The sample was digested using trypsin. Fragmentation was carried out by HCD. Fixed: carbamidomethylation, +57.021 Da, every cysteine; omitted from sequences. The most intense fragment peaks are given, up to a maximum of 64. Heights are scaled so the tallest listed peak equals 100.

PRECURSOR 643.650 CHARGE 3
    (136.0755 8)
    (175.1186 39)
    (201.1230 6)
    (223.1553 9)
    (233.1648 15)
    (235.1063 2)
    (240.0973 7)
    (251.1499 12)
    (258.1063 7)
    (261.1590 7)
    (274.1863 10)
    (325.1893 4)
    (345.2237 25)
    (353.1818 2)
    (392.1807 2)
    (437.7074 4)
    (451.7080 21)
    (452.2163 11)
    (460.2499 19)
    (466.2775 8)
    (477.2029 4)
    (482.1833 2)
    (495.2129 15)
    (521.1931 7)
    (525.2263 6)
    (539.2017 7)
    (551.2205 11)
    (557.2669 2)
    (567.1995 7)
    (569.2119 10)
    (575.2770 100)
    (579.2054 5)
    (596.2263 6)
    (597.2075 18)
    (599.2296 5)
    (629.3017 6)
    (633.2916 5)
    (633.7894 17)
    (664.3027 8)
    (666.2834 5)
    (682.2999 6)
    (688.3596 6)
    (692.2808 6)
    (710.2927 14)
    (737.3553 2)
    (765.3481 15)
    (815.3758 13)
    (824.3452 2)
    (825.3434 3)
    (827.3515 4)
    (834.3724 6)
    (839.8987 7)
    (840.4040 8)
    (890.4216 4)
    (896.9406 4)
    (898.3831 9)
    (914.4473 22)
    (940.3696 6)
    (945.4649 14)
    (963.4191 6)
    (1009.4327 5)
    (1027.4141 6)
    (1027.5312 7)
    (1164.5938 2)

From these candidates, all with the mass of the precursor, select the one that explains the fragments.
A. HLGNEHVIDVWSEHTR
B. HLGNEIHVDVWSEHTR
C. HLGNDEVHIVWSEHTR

Which one? C, HLGNDEVHIVWSEHTR.

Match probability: 99%
Explained peaks: y1+ 175.12 | y5+ 629.30 | y6+ 815.38 | y7+ 914.45 | y8+ 1027.53 | y9+ 1164.59 | y14++ 839.90 | b2+ 251.15 | b6+ 666.28 | b7+ 765.35 | b8++ 451.71 | a2+ 223.16 | a7+ 737.36 | y14++ M+1 840.40